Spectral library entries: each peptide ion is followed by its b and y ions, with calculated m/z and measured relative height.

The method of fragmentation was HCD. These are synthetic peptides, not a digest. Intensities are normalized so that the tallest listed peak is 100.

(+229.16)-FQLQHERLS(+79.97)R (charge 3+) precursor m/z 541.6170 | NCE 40
175.1190 34 y1
377.2386 27 b1
442.2530 11 b5^2+
505.2972 100 b2
506.7743 9 b6^2+
584.8249 15 b7^2+
618.3813 44 b3
746.4398 42 b4
1012.5413 3 b6

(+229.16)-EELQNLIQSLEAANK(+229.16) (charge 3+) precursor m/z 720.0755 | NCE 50
359.2128 27 b1
376.2757 21 y1
488.2554 100 b2
490.3187 21 y2
561.3558 17 y3
601.3395 62 b3
632.3929 13 y4
729.3980 69 b4
761.4355 6 y5
843.4410 80 b5
956.5250 14 b6
961.5516 1 y7
1069.6091 2 b7

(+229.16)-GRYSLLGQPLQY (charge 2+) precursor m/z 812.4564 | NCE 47
182.0812 94 y1
287.1917 28 b1
310.1397 17 y2
443.2928 53 b2
460.2818 36 b6^2+
488.7925 77 b7^2+
520.2766 2 y4
552.8218 85 b8^2+
601.3481 13 b9^2+
606.3561 11 b3
693.3881 28 b4
806.4722 40 b5
919.5563 36 b6
976.5778 100 b7
1104.6364 40 b8
1201.6891 4 b9

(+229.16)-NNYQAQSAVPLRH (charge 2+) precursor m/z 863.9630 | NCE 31
156.0768 24 y1
312.1779 6 y2
344.2131 31 b1
458.2561 22 b2
522.3147 72 y4
621.3194 20 b3
692.4202 8 y6
749.3780 31 b4
779.4523 19 y7
786.4282 100 b12^2+
820.4151 23 b5
907.5108 10 y8
948.4736 21 b6
978.5479 23 y9
1035.5057 16 b7
1106.5428 41 b8
1205.6112 70 b9
1269.6698 14 y11
1383.7128 22 y12

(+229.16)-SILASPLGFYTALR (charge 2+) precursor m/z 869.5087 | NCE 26
175.1190 40 y1
288.2030 3 y2
317.2022 46 b1
359.2401 5 y3
430.2863 82 b2
460.2878 5 y4
543.3704 92 b3
614.4075 92 b4
623.3511 10 y5
701.4395 100 b5
770.4196 3 y6
827.4410 16 y7
911.5764 15 b7
940.5251 4 y8
968.5978 9 b8
1037.5779 90 y9
1115.6663 14 b9
1124.6099 73 y10
1195.6470 70 y11
1278.7295 9 b10
1308.7311 60 y12
1379.7772 5 b11
1421.8151 24 y13
1450.8143 4 b12
1563.8984 12 b13

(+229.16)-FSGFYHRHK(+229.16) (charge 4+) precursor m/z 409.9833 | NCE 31
257.1710 4 y2^2+
269.5031 7 y4^3+
323.8575 8 y5^3+
335.2215 13 y3^2+
376.2757 33 y1
391.8875 9 y7^3+
403.7510 74 y4^2+
464.2707 11 b2
485.2826 100 y5^2+
513.3347 17 y2
521.2921 25 b3
558.8168 9 y6^2+
562.7956 3 b7^2+
587.3276 20 y7^2+
668.3605 18 b4
831.4238 2 b5

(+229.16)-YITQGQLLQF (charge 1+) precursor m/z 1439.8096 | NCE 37
294.1448 2 y2
393.2336 100 b1
506.3176 67 b2
607.3653 44 b3
735.4238 37 b4
792.4453 46 b5
920.5039 99 b6
1033.5880 37 b7
1146.6720 13 b8
1274.7306 3 b9

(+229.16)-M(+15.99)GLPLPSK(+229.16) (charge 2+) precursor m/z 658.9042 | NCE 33
376.2757 18 y1
377.2056 18 b1
385.7523 2 y5^2+
434.2271 14 b2
463.3078 4 y2
547.3112 74 b3
560.3605 98 y3
644.3639 2 b4
673.4446 6 y4
757.4479 15 b5
770.4974 100 y5
883.5814 4 y6
940.6029 13 y7

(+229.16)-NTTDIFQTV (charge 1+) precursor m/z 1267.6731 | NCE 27
344.2131 10 b1
347.1925 1 y3
445.2608 11 b2
546.3085 15 b3
661.3354 100 b4
774.4195 82 b5
921.4879 67 b6
1049.5465 70 b7
1150.5941 34 b8

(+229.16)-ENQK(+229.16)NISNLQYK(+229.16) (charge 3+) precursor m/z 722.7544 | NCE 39
359.2128 43 b1
376.2757 86 y1
473.2557 20 b2
479.7897 24 b4^2+
536.8112 100 b5^2+
539.3391 96 y2
593.3532 41 b6^2+
601.3143 18 b3
636.8693 33 b7^2+
667.3976 54 y3
693.8907 93 b8^2+
750.4327 26 b9^2+
780.4817 26 y4
783.4744 7 y9^2+
814.4620 24 b10^2+
847.5037 3 y10^2+
894.5247 15 y5
895.9937 6 b11^2+
904.5251 10 y11^2+
958.5722 3 b4
981.5566 35 y6
1072.6151 9 b5
1094.6407 7 y7
1185.6992 3 b6
1208.6836 9 y8
1386.7742 6 b8

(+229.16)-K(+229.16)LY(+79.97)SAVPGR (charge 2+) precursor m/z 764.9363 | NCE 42
175.1190 43 y1
232.1404 6 y2
329.1932 100 y3
428.2616 9 y4
499.2987 5 y5
515.7906 10 b4^2+
551.3091 16 b5^2+
586.3307 4 y6
587.4281 19 b1
600.8433 6 b6^2+
677.8804 1 b8^2+
700.5121 6 b2
829.3604 2 y7
942.4445 4 y8
1030.5739 3 b4
1101.6110 8 b5
1200.6794 5 b6